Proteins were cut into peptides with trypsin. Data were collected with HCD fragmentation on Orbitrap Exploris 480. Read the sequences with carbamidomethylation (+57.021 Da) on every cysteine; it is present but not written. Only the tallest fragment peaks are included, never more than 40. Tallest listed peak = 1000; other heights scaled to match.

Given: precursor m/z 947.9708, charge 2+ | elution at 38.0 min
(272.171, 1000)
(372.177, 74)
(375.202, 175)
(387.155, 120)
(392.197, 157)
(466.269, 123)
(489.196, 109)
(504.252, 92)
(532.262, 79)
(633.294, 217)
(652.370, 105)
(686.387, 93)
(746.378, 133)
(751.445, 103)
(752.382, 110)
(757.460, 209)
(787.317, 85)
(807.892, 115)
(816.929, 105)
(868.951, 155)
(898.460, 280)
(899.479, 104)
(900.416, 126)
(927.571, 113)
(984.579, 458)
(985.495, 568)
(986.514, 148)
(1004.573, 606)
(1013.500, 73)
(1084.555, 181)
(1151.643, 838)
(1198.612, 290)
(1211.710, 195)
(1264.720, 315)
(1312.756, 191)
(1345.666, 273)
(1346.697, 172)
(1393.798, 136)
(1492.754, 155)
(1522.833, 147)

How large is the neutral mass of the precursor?
Using (m/z − 1.00728) × 2, the mass is 1893.927 Da.

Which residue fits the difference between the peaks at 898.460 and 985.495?
With a residue mass of 87.032, serine (S) matches the gap of 87.035.

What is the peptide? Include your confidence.
SAPFFFNVSPDVLSDPR
Confidence: 99%

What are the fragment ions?
y2	272.171
y9	985.495
y11	1198.612
y8	898.460
y12	1345.666
y10	1084.555
internal PFF	392.197
y15++	868.951
y13	1492.754
internal PFFFNV	752.382
y6	686.387
b5-H2O	532.262
Likely interfering peptide: GASGEAALKPDASYLVTGGLGGLGLIVAER, 3+, precursor 948.18. Ions: y3 375.202, y7 757.460, y10 984.579, y13 1211.710, y14 1312.756